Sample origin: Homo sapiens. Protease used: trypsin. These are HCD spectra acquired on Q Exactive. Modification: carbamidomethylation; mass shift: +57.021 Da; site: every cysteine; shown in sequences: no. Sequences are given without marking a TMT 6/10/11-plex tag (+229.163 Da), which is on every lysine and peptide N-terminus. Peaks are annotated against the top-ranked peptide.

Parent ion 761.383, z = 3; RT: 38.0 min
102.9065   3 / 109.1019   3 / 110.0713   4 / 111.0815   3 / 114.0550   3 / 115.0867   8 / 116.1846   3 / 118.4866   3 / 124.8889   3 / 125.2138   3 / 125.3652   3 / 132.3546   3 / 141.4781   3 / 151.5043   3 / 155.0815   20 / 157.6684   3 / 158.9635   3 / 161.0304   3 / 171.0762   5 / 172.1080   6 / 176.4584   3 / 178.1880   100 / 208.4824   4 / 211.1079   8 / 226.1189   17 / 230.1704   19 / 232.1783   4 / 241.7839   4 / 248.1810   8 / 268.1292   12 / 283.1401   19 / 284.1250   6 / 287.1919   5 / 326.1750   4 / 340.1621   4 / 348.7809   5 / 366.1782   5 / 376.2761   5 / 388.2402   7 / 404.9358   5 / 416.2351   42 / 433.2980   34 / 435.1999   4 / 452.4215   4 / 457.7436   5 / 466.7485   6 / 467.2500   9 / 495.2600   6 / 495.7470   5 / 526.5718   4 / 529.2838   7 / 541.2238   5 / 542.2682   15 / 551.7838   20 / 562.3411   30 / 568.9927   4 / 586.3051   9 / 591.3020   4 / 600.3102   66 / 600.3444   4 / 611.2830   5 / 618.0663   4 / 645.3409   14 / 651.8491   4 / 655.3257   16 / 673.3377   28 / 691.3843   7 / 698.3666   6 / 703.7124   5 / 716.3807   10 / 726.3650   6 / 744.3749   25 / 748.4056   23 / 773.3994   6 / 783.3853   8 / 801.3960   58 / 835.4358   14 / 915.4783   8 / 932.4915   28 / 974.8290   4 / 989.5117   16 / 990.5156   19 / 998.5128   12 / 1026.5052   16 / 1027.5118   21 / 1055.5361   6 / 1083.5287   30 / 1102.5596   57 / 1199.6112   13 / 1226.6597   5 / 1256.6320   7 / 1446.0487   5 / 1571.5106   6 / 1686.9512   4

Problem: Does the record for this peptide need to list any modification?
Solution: Yes. Mods: oxidation on P3 and oxidation on P12.

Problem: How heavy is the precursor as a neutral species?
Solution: Applying (m/z − 1.00728) × 3 yields 2281.127 Da.

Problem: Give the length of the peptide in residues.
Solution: Peptide length = 20 residues.

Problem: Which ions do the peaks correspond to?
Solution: 376.2761 y1; 433.2980 y2; 562.3411 y3; 691.3843 y4; 748.4056 y5; 835.4358 y6; 932.4915 y7; 466.7485 y7++; 989.5117 y8; 495.2600 y8++; 1102.5596 y9; 551.7838 y9++; 1199.6112 y10; 600.3102 y10++; 1256.6320 y11; 287.1919 b1; 416.2351 b2; 529.2838 b3; 586.3051 b4; 673.3377 b5; 744.3749 b6; 801.3960 b7; 1026.5052 b9; 1083.5287 b10; 457.7436 y7-H2O++; 591.3020 y10-H2O++; 655.3257 b5-H2O; 726.3650 b6-H2O; 783.3853 b7-H2O; 388.2402 a2; 645.3409 a5; 716.3807 a6; 773.3994 a7; 998.5128 a9; 1055.5361 a10; 155.0815 int. GP; 171.0762 int. P(ox)G; 211.1079 int. PP(ox); 226.1189 int. PQ; 268.1292 int. GPP(ox); 283.1401 int. GPQ; 340.1621 int. GPQG; 541.2238 int. P(ox)GPSGE; 230.1704 tag ion; 990.5156 y8 iso1

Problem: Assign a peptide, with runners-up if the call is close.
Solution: GEP(ox)GSAGPQGPP(ox)GPSGEEGK (confidence 0.90)

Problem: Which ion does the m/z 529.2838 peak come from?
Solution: The ion b3 accounts for m/z 529.2838: the first 3 residues (GEP), charge 1+.

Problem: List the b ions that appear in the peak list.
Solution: b1, b2, b3, b4, b5, b6, b7, b9 and b10.

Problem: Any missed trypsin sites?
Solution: No.